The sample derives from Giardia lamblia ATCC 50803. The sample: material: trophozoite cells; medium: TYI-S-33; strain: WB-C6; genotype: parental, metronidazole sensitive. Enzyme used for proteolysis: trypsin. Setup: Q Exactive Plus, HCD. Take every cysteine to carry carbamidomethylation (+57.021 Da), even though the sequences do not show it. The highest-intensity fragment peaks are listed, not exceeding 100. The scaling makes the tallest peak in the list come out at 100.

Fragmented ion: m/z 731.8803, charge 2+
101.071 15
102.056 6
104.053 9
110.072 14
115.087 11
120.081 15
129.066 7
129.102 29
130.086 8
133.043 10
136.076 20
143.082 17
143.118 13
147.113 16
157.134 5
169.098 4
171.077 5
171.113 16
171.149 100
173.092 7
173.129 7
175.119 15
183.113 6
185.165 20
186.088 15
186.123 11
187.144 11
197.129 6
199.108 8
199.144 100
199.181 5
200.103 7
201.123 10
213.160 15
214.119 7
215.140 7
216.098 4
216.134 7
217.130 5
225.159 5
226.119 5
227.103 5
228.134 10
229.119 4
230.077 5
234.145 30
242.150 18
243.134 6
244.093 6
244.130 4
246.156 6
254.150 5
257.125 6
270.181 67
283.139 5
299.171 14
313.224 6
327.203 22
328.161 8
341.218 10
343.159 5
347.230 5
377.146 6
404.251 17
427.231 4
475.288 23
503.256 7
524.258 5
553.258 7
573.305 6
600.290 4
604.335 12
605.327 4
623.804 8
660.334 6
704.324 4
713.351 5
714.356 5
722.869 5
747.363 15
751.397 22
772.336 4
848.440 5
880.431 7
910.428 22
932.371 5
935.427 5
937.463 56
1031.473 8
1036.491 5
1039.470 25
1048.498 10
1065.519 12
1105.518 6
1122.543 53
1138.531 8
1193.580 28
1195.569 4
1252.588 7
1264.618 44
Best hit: VVAAGQGEFEAGISK [0.99]
Modifications: none
Molecular formula: C64H103N17O22
Theoretical neutral mass: 1461.7464 Da
Error: -0.2 ppm
Matched intensity: 66%
Bonds covered: 12 of 14
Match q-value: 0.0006
Precursor neutral mass: 1461.746 Da
Order not shown by the fragments: G7-E8
Interpreted peaks: 101.071 imm(Q), 102.056 imm(E), 115.087 internal AA-CO, 120.081 imm(F), 129.066 internal AG, 129.102 y1-H2O+, 130.086 y1-NH3+, 143.082 internal AA, 143.118 internal VA-CO, 147.113 y1+, 171.113 internal VA, 171.149 a2+, 173.129 internal IS-CO, 183.113 internal IS-H2O, 186.088 internal GQ, 199.144 b2+, 200.103 internal AAG, 201.123 internal IS, 216.134 y2-H2O+, 234.145 y2+, 242.150 internal VAA, 257.125 internal AGQ, 270.181 b3+, 299.171 internal VAAG, 313.224 a4+, 328.161 internal AAGQ, 341.218 b4+, 347.230 y3+, 404.251 y4+, 475.288 y5+, 524.258 y10-H2O++, 553.258 y11-NH3++, 604.335 y6+, 623.804 y13-H2O++, 722.869 precursor-H2O++, 751.397 y7+, 937.463 y9+, 1048.498 y10-NH3+, 1065.519 y10+, 1105.518 y11-NH3+, 1122.543 y11+, 1193.580 y12+, 1264.618 y13+